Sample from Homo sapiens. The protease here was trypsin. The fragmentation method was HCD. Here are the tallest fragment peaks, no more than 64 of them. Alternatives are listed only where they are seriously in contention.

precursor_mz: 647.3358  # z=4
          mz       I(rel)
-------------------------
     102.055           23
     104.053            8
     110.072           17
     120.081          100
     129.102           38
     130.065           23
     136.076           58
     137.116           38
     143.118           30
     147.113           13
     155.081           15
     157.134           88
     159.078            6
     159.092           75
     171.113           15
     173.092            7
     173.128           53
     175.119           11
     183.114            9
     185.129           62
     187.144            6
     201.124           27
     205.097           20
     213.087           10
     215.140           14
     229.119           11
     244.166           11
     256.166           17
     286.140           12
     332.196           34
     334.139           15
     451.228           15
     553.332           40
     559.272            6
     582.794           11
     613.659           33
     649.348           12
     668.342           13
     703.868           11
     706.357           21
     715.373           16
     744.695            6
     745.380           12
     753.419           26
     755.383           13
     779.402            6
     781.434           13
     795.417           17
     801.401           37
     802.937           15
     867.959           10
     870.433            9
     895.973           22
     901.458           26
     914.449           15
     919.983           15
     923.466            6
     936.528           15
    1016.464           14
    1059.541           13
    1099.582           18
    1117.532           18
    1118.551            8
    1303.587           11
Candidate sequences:
1) AIAVDPIRGNLYWTDWN(deam)REAPK [near certain]
Molecular formula: C118H176N32O34; Mass error: +4.4 ppm; Bonds covered: 11 of 21; Protein match: Nidogen-2 (NID2, Q14112); Location: 1233-1254; Organism: Homo sapiens; Precursor neutral mass: 2585.314 Da
Interpreted peaks: immonium E (102.055) | y1-H2O (129.102) | immonium Y (136.076) | y1 (147.113) | a2 (157.134) | immonium W (159.092) | b2 (185.129) | y2 (244.166) | b3 (256.166) | internal-AVD (286.140) | y7++ (451.228) | y9++ (559.272) | y17+++ (706.357) | y6 (715.373) | y18+++ (744.695) | y20+++ (801.401) | y7 (901.458) | y8 (1016.464) | y9 (1117.532) | y10 (1303.587)